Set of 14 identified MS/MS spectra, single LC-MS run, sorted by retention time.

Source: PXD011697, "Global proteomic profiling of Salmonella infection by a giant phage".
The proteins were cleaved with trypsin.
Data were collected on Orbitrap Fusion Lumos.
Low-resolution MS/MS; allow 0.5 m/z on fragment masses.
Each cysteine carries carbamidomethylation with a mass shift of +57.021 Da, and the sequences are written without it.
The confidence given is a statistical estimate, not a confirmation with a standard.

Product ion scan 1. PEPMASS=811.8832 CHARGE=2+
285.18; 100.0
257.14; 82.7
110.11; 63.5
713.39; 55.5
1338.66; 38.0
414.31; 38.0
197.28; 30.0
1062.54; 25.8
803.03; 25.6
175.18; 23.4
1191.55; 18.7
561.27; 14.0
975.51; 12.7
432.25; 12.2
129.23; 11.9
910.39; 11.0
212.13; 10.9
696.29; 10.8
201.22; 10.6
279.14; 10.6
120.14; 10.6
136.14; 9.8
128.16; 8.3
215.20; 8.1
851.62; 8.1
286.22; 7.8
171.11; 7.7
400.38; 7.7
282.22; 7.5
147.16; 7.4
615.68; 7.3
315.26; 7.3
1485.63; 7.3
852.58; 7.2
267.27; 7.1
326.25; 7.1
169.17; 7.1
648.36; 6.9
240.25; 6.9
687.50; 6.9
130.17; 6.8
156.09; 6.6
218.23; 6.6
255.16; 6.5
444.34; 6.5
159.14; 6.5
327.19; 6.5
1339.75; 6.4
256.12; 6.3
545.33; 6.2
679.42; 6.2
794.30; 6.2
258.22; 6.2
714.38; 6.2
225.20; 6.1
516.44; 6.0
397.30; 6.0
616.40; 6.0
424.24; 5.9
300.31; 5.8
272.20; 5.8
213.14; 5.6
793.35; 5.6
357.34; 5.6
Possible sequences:
1. HFFESYVPATGPDR [99%]
Chemical formula: C75H103N19O22
Share of listed intensity explained: 61%
Cleavages seen: 10 of 13
Assigned peaks: {"imm F": 120.14, "imm Y": 136.14, "y1": 175.18, "a2": 257.14, "b2-H2O": 267.27, "y2-H2O": 272.20, "b2": 285.18, "y7++": 357.34, "b3-H2O": 414.31, "b3": 432.25, "y4": 444.34, "y5": 545.33, "b4": 561.27, "y6": 616.40, "b5": 648.36, "y7-NH3": 696.29, "y7": 713.39, "y7 13C": 714.38, "b6-H2O": 793.35, "p-H2O++": 803.03, "b7": 910.39, "y9": 975.51, "y10": 1062.54, "y11": 1191.55, "y12": 1338.66, "y12 13C": 1339.75, "y13": 1485.63}

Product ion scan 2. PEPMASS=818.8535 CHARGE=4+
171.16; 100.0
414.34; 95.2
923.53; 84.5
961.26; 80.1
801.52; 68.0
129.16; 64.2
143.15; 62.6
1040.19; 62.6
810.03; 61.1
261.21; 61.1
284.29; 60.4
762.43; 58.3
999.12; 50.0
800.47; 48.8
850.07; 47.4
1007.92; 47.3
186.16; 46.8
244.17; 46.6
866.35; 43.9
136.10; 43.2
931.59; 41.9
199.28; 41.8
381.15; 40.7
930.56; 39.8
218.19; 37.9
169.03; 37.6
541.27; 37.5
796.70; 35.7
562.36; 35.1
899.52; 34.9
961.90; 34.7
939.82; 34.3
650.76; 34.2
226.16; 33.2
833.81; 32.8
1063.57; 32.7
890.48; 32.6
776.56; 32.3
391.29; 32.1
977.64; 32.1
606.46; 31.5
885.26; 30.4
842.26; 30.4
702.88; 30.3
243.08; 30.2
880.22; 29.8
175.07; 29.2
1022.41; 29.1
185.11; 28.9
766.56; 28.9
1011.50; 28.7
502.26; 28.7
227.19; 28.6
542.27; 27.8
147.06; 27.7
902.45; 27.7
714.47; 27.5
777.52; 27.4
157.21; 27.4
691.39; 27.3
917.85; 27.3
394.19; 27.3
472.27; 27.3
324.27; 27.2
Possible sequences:
1. GQGCYATGAGTGIGCYM(ox)M(ox)GNDDLKAETSINK [99%]
Chemical formula: C132H210N38O51S4
Share of listed intensity explained: 26%
Cleavages seen: 13 of 30
Assigned peaks: {"y1-H2O": 129.16, "imm Y": 136.10, "y1": 147.06, "b2": 186.16, "b3": 243.08, "y2": 261.21, "y9++": 502.26, "y5": 562.36, "y6": 691.39, "y7": 762.43, "y15++": 850.07, "b9": 866.35, "y8": 890.48, "y16++": 931.59, "y17++ or b20-H2O++": 1011.50, "y18++": 1040.19}

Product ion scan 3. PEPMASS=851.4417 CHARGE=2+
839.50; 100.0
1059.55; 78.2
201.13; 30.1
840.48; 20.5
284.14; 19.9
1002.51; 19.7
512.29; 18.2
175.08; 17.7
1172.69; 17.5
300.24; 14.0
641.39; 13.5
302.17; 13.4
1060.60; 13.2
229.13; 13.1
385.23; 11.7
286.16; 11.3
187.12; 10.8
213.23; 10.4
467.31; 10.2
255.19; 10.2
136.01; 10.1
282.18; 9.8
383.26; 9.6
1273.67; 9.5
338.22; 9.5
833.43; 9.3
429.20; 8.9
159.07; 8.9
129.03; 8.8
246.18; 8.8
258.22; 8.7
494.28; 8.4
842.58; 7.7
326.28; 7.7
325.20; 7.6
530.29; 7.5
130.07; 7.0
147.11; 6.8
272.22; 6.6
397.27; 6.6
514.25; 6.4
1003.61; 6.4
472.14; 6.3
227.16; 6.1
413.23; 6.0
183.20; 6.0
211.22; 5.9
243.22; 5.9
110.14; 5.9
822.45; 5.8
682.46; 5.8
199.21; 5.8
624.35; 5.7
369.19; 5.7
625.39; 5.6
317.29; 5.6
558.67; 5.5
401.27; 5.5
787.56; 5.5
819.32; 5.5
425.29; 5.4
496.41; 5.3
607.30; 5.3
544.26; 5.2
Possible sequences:
1. EVAETIGYPTPNLAAR [99%]
Chemical formula: C75H120N20O25
Share of listed intensity explained: 63%
Cleavages seen: 12 of 15
Assigned peaks: {"imm Y": 136.01, "y1": 175.08, "a2": 201.13, "b2-H2O": 211.22, "b2": 229.13, "y2": 246.18, "a3": 272.22, "b3-H2O": 282.18, "b3": 300.24, "y3": 317.29, "a4": 401.27, "y4-NH3": 413.23, "b4": 429.20, "b5-H2O": 512.29, "b5": 530.29, "y5": 544.26, "y6-NH3": 624.35, "y6": 641.39, "b7-H2O": 682.46, "y8-NH3": 822.45, "y8": 839.50, "y8 13C": 840.48, "p-H2O++": 842.58, "y9": 1002.51, "y9 13C": 1003.61, "y10": 1059.55, "y10 13C": 1060.60, "y11": 1172.69, "y12": 1273.67}

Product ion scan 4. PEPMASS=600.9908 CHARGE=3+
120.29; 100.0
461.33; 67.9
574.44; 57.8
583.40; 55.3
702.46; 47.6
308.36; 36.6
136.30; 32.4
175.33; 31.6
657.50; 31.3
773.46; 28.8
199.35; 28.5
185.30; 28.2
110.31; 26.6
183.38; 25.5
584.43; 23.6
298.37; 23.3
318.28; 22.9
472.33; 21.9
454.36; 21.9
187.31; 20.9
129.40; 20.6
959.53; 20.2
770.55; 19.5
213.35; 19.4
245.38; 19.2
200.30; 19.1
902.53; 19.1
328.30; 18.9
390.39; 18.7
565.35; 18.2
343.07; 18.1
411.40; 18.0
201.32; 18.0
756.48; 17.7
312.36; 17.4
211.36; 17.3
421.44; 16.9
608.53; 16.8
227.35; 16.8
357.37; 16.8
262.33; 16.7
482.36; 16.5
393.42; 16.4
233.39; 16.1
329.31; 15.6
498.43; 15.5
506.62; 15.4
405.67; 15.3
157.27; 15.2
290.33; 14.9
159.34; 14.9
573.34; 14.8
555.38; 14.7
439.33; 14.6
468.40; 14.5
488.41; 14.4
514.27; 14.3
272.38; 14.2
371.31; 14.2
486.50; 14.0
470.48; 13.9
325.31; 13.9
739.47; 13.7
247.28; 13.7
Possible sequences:
1. AAFPLSLAQEAQIAQSR [99%]
Chemical formula: C79H129N23O25
Share of listed intensity explained: 32%
Cleavages seen: 8 of 16
Assigned peaks: {"imm F": 120.29, "y1": 175.33, "y2 or a3": 262.33, "y3": 390.39, "y4": 461.33, "a5": 472.33, "b5-H2O": 482.36, "y5": 574.44, "y6": 702.46, "y14++ or y7-NH3": 756.48, "b15++": 770.55, "y7": 773.46, "y8": 902.53}

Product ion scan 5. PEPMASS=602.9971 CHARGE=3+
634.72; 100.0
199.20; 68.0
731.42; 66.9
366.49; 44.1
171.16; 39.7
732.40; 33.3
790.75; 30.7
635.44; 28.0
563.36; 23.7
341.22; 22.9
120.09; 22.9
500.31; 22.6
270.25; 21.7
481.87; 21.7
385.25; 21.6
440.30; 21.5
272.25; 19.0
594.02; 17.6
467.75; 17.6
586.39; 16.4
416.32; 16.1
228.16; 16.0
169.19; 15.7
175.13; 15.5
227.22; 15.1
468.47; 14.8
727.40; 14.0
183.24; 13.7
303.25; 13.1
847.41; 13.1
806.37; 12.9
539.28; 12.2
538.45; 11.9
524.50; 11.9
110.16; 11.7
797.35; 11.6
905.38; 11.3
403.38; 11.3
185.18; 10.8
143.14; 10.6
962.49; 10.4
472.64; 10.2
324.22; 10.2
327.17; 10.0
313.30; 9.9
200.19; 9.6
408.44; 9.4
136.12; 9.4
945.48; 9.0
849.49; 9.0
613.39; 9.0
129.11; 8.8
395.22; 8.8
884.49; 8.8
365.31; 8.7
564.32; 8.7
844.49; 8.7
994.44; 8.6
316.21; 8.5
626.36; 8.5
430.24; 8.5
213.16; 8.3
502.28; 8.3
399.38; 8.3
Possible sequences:
1. VVAVGLPPEAM(ox)NLDIPR [99%]
Chemical formula: C80H135N21O24S
Share of listed intensity explained: 32%
Cleavages seen: 11 of 16
Assigned peaks: {"a2": 171.16, "y1": 175.13, "b2": 199.20, "b3": 270.25, "y2": 272.25, "y3": 385.25, "y4": 500.31, "y10++": 586.39, "y5": 613.39, "y11++": 634.72, "y6": 727.40, "b9-H2O": 844.49, "y8": 945.48}

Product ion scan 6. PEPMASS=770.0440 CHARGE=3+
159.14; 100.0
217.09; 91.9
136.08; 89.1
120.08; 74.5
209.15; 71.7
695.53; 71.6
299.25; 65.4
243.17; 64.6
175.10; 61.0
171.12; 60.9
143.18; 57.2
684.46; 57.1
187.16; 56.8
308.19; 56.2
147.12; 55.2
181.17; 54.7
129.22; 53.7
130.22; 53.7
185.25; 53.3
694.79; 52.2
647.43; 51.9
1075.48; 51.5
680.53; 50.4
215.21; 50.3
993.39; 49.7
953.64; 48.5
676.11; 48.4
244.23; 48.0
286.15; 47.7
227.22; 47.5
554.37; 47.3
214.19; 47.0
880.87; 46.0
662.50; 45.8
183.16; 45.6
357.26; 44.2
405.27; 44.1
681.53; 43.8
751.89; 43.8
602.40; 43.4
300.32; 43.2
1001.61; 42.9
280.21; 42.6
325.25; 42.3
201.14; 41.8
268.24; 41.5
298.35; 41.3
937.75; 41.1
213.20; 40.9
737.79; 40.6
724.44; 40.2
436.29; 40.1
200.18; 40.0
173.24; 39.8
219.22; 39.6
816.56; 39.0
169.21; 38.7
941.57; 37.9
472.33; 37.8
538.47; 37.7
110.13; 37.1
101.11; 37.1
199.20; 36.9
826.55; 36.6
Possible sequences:
1. TDVDGLYAIGEVSYTGLHGANR [90%]
Chemical formula: C100H154N28O35
Share of listed intensity explained: 14%
Cleavages seen: 6 of 21
Assigned peaks: {"imm H": 110.13, "imm Y": 136.08, "y1": 175.10, "b2": 217.09, "y5": 554.37, "y7": 724.44, "y14++": 737.79, "y10": 1075.48}

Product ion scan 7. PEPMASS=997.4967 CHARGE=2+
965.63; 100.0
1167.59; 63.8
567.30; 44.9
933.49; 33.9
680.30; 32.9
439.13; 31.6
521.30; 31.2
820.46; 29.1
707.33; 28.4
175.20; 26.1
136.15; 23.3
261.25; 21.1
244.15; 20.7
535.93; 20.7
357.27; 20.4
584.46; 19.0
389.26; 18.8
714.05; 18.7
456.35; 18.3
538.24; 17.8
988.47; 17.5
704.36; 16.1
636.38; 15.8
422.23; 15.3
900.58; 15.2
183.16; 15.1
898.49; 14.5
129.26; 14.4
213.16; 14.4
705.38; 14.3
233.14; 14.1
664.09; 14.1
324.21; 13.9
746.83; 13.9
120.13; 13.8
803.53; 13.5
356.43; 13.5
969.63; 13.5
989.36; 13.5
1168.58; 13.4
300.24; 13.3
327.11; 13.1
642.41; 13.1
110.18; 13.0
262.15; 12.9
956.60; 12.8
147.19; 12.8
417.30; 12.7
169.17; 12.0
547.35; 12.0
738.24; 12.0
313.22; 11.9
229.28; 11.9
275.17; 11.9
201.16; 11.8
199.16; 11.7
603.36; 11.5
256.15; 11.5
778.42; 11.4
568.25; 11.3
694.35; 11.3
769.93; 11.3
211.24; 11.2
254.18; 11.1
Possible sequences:
1. (pyro)-QVLDQLM(ox)PHLLADVCSR [99%]
Chemical formula: C85H140N24O27S2
Share of listed intensity explained: 43%
Cleavages seen: 14 of 16
Assigned peaks: {"imm H": 110.18, "y1": 175.20, "a2": 183.16, "b2": 211.24, "y2-H2O": 244.15, "y2": 262.15, "b3": 324.21, "y3 or b4-NH3": 422.23, "b4": 439.13, "y4": 521.30, "y9++": 535.93, "b5": 567.30, "b5 13C": 568.25, "y10++": 584.46, "y5": 636.38, "b6": 680.30, "y6": 707.33, "y7": 820.46, "y8": 933.49, "p-H2O++": 988.47, "y10": 1167.59, "y10 13C": 1168.58}

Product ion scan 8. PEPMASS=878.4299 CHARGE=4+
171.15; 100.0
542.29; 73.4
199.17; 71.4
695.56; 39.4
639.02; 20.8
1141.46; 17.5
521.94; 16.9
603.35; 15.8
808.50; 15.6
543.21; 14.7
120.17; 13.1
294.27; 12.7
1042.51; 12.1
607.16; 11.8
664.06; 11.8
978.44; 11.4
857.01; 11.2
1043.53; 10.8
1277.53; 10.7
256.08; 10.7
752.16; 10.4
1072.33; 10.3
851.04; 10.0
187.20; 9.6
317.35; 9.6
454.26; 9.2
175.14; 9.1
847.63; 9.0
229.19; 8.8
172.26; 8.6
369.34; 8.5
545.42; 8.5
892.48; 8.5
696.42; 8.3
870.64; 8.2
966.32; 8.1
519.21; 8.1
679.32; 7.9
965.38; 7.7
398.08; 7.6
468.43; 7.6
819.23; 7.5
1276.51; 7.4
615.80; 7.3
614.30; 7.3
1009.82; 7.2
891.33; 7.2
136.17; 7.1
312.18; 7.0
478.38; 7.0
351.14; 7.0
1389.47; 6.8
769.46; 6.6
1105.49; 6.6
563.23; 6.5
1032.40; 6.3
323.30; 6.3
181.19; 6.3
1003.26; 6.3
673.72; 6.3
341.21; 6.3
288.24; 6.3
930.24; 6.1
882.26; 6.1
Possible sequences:
1. VVEGTQFECLKDTFVGPTLIAYSM(ox)EHPGAAAR [90%]
Chemical formula: C155H240N40O49S2
Share of listed intensity explained: 59%
Cleavages seen: 14 of 31
Assigned peaks: {"imm F": 120.17, "imm Y": 136.17, "a2": 171.15, "y1": 175.14, "b2-H2O": 181.19, "b2": 199.17, "y2-NH3": 229.19, "y3": 317.35, "y9++": 478.38, "y10++": 521.94, "y6": 542.29, "y6 13C": 543.21, "y11++": 603.35, "b6": 614.30, "y12++": 639.02, "y7": 679.32, "y13++": 695.56, "y14++": 752.16, "y8": 808.50, "y16++": 851.04, "y17-H2O++": 870.64, "b9-H2O": 1032.40, "y10": 1042.51, "y12": 1276.51}

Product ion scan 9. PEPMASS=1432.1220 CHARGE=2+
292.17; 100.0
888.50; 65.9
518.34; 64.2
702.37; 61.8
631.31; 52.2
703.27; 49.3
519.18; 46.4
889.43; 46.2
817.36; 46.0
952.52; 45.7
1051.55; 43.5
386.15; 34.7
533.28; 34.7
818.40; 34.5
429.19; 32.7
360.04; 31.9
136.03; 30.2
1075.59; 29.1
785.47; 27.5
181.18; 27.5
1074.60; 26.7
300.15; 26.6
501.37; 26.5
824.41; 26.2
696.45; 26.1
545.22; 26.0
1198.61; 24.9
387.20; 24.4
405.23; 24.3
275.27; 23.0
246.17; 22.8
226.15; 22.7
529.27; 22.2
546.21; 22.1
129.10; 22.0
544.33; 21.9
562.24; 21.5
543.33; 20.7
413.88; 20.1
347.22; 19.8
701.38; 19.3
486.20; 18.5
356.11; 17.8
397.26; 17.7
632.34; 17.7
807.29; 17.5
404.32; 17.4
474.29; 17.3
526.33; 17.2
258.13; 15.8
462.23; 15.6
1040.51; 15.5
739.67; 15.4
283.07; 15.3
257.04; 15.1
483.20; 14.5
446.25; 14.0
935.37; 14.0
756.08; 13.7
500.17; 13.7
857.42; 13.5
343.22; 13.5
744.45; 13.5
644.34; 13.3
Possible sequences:
1. SDMNNPSDENTGALDDLWADALNEQK [90%]
Chemical formula: C117H179N33O49S
Share of listed intensity explained: 31%
Cleavages seen: 9 of 25
Assigned peaks: {"y1-H2O": 129.10, "y2-NH3": 258.13, "y2": 275.27, "y3": 404.32, "y4-H2O": 500.17, "y4": 518.34, "b5-H2O": 544.33, "b5-NH3": 545.22, "b5": 562.24, "y5": 631.31, "y5 13C": 632.34, "y6": 702.37, "y7": 817.36, "y8": 888.50, "y8 13C": 889.43, "y9": 1074.60}

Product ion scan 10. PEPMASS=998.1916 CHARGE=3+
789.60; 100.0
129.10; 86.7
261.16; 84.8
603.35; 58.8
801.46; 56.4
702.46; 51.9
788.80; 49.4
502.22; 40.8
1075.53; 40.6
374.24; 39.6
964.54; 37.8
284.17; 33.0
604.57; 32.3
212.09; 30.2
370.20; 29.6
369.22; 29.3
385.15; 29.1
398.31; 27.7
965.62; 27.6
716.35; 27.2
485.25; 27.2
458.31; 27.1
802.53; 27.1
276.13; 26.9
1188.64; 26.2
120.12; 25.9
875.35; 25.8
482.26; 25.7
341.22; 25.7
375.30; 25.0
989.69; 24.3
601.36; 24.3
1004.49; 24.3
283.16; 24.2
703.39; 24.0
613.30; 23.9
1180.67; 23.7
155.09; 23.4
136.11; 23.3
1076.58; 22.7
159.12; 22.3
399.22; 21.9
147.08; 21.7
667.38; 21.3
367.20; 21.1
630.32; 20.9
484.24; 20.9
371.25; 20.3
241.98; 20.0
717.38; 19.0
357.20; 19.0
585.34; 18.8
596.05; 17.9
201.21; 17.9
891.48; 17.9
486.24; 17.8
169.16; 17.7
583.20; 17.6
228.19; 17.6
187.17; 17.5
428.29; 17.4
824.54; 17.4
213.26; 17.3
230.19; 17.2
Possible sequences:
1. LFKPGM(ox)TVVDLGAAPGGWSQYVVTQIGGK [90%]
Chemical formula: C137H214N34O39S
Share of listed intensity explained: 48%
Cleavages seen: 10 of 28
Assigned peaks: {"imm F": 120.12, "y1-H2O": 129.10, "imm Y": 136.11, "y1": 147.08, "imm W": 159.12, "y3 or b2": 261.16, "y4-NH3": 357.20, "y4": 374.24, "a4": 458.31, "y5-H2O": 484.24, "y5-NH3": 485.25, "y5": 502.22, "y6-H2O": 585.34, "y6": 603.35, "y7": 702.46, "y7 13C": 703.39, "y15++": 788.80, "y8": 801.46, "y8 13C": 802.53, "y16++": 824.54, "y9": 964.54, "y9 13C": 965.62, "b9": 989.69, "y10-NH3": 1075.53, "y10-NH3 13C": 1076.58}

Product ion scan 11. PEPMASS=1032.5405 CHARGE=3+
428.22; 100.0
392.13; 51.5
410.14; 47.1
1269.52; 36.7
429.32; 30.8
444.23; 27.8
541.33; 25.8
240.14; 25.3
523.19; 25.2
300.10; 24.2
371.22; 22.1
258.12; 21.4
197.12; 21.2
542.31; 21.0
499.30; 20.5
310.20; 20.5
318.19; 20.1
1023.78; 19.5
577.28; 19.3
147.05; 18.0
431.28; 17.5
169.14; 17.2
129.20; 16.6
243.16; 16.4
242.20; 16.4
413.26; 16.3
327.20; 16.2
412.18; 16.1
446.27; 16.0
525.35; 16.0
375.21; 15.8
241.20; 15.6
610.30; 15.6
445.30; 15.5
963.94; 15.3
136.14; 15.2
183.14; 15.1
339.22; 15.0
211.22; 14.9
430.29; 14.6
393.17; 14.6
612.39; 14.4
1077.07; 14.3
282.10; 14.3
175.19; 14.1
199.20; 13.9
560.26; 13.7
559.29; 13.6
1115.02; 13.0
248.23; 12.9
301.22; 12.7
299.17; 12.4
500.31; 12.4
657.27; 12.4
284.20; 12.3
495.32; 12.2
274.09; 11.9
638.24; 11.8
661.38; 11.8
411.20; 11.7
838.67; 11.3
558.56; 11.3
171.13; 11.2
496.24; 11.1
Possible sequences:
1. EQSTIPVITGGIGVCHIFVDSSADIAPALK [90%]
Chemical formula: C137H223N35O44S
Share of listed intensity explained: 34%
Cleavages seen: 8 of 29
Assigned peaks: {"y1": 147.05, "b2-H2O": 240.14, "y2-H2O": 242.20, "y2-NH3": 243.16, "b2": 258.12, "y4-H2O": 410.14, "y4-H2O 13C": 411.20, "y4": 428.22, "y4 13C": 429.32, "b4": 446.27, "y5": 499.30, "b5": 559.29, "y6": 612.39, "b6-H2O": 638.24, "y22++": 1115.02, "y25++": 1269.52}

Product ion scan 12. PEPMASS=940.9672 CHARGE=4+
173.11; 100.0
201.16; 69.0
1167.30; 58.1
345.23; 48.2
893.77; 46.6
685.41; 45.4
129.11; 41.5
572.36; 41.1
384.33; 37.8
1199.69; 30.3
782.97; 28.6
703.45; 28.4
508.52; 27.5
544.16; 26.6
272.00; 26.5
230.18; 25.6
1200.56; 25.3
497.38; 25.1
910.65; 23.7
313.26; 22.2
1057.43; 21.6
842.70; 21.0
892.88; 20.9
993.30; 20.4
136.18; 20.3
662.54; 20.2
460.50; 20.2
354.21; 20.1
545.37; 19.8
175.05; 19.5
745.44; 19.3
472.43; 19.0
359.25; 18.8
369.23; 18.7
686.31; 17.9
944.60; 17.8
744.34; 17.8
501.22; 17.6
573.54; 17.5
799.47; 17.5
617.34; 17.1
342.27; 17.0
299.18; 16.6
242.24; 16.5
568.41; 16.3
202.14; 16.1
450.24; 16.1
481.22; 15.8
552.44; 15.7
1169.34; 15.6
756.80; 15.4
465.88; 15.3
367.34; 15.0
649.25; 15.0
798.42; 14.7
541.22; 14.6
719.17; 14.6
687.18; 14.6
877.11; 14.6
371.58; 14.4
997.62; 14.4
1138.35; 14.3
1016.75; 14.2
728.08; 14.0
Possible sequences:
1. TVASCALLQAATQLGYQTVGYKPVASGSEM(ox)TTDGLR [90%]
Chemical formula: C160H262N44O56S2
Share of listed intensity explained: 45%
Cleavages seen: 12 of 35
Assigned peaks: {"imm Y": 136.18, "a2": 173.11, "y1": 175.05, "b2": 201.16, "b3": 272.00, "y3": 345.23, "b4": 359.25, "b5-H2O": 501.22, "b6-H2O": 572.36, "b6-H2O 13C": 573.54, "y6 or y19+++": 662.54, "b7-H2O": 685.41, "b7-H2O 13C": 686.31, "b7": 703.45, "y15++": 782.97, "b8-H2O": 798.42, "b9": 944.60, "y19++": 993.30, "b10-H2O": 997.62, "y20++": 1057.43, "y22++": 1167.30, "y11": 1169.34}

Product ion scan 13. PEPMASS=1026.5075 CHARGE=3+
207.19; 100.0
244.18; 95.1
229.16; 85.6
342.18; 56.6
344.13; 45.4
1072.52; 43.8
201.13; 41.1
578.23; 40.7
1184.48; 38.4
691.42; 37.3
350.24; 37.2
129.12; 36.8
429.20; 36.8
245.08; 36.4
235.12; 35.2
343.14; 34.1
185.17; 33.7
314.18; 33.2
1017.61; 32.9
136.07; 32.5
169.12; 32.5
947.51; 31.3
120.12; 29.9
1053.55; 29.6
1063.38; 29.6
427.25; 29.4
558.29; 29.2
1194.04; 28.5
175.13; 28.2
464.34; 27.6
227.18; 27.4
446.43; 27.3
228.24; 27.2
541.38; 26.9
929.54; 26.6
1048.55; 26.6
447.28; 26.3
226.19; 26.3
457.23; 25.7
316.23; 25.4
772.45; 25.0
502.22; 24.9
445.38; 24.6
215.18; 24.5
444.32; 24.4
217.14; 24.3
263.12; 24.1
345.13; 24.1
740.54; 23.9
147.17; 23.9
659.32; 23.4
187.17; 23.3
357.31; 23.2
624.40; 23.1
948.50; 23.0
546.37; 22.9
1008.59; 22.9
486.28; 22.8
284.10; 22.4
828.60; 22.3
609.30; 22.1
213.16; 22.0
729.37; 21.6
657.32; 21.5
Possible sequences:
1. SFDPMISETLVEVMNAEGPQLHTHAVPK [90%]
Chemical formula: C135H213N35O43S2
Share of listed intensity explained: 36%
Cleavages seen: 10 of 27
Assigned peaks: {"imm F": 120.12, "y1-H2O": 129.12, "y1": 147.17, "a2": 207.19, "b2-H2O": 217.14, "y2-H2O": 226.19, "y2-NH3": 227.18, "b2": 235.12, "y2": 244.18, "b3": 350.24, "b4-H2O": 429.20, "b5": 578.23, "y12++": 657.32, "b6": 691.42, "y7-NH3": 772.45, "y17++": 929.54, "b17++": 947.51, "b9": 1008.59, "y11": 1184.48, "y22++": 1194.04}

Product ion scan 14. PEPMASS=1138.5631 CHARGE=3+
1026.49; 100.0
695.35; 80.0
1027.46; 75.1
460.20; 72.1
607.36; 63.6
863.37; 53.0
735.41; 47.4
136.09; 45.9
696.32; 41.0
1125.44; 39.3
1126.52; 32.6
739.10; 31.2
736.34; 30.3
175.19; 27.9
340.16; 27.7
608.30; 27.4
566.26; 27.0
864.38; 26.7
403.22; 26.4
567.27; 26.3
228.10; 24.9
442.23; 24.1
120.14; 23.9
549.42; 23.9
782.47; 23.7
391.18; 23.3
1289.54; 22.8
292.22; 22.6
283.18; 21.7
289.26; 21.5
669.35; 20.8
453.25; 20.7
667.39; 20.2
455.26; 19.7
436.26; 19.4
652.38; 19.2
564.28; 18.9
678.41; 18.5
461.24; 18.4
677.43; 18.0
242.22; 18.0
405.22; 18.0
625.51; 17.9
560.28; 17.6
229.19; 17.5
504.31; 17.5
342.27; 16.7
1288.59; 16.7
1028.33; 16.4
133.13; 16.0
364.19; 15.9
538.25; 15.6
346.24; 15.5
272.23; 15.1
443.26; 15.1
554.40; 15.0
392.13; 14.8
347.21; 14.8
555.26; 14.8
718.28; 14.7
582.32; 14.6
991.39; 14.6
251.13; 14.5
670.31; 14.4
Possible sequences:
1. GPGQLLEPETNINIGTSYLQYVYQQFGNNR [90%]
Chemical formula: C152H229N41O49
Share of listed intensity explained: 62%
Cleavages seen: 16 of 29
Assigned peaks: {"imm F": 120.14, "imm Y": 136.09, "y1": 175.19, "y2": 289.26, "b4": 340.16, "y3": 403.22, "b5-NH3": 436.26, "y4-H2O": 442.23, "b5": 453.25, "y4": 460.20, "y4 13C": 461.24, "b6": 566.26, "y5": 607.36, "y5 13C": 608.30, "b12++": 625.51, "a7": 667.39, "b7-H2O": 677.43, "b7": 695.35, "b7 13C": 696.32, "y6-NH3": 718.28, "y6": 735.41, "b14++": 739.10, "y7": 863.37, "y7 13C": 864.38, "y8": 1026.49, "y8 13C": 1027.46, "y9": 1125.44, "y9 13C": 1126.52, "y10": 1288.59}